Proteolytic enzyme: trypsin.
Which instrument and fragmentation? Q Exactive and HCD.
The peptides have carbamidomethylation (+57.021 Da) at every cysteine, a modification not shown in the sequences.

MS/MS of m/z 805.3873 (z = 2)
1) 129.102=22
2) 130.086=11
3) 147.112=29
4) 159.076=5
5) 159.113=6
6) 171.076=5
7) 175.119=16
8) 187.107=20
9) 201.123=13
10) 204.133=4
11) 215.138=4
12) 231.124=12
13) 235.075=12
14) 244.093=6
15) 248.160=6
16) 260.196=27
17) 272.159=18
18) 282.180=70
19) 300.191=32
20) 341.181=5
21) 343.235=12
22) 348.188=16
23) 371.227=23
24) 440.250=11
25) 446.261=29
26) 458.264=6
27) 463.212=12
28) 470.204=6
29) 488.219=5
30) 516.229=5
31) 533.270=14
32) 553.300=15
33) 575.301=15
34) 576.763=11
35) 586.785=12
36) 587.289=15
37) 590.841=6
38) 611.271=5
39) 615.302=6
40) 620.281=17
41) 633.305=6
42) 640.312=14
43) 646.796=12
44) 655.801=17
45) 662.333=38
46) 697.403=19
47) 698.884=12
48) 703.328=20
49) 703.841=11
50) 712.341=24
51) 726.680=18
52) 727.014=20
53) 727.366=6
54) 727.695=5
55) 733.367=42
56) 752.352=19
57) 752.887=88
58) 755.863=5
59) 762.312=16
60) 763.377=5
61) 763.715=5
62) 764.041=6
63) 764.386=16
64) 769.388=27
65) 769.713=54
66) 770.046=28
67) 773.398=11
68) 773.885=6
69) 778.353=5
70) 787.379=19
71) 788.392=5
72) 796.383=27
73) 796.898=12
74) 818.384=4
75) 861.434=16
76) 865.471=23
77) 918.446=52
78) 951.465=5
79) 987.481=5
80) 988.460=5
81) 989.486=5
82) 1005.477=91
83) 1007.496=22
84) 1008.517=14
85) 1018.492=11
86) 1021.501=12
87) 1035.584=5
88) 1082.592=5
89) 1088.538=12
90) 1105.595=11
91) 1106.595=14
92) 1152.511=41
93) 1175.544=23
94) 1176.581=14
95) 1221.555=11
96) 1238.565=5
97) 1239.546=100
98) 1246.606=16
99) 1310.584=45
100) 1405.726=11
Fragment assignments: 147.11 (y1 +K) | 260.20 (y2 +L) | 446.26 (y4 +GE) | 575.30 (y5 +E) | 662.33 (y6 +S) | 733.37 (y7 +A) | 861.43 (y8 +Q) | 918.45 (y9 +G) | 1005.48 (y10 +S) | 1152.51 (y11 +M[Oxidation]) | 576.76 (y11++) | 1239.55 (y12 +S) | 620.28 (y12++) | 1310.58 (y13 +A) | 655.80 (y13++) | 712.34 (y14++ +L) | 755.86 (y15++ +S) | 187.11 (b2 +VS) | 300.19 (b3 +L) | 371.23 (b4 +A) | 458.26 (b5 +S) | 1221.56 (b13) | 129.10 (y1-H2O) | 130.09 (y1-NH3) | 987.48 (y10-H2O) | 988.46 (y10-NH3) | 1175.54 (y12-CH4SO) | 611.27 (y12-H2O++) | 646.80 (y13-H2O++) | 703.33 (y14-H2O++) | 703.84 (y14-NH3++) | 282.18 (b3-H2O) | 440.25 (b5-H2O) | 587.29 (b6-H2O) | 159.11 (a2) | 343.24 (a4) | 796.38 (precursor-H2O++) | 159.08 (int. AS) | 201.12 (int. SL) | 235.08 (int. SM[Oxidation]) | 272.16 (int. SLA)
Top hit: VSLASM[Oxidation]SGQASEGELK (almost certain, 99%)
Error: -4.0 ppm; Matched intensity: 56%; Backbone bonds with an ion: 15 of 15; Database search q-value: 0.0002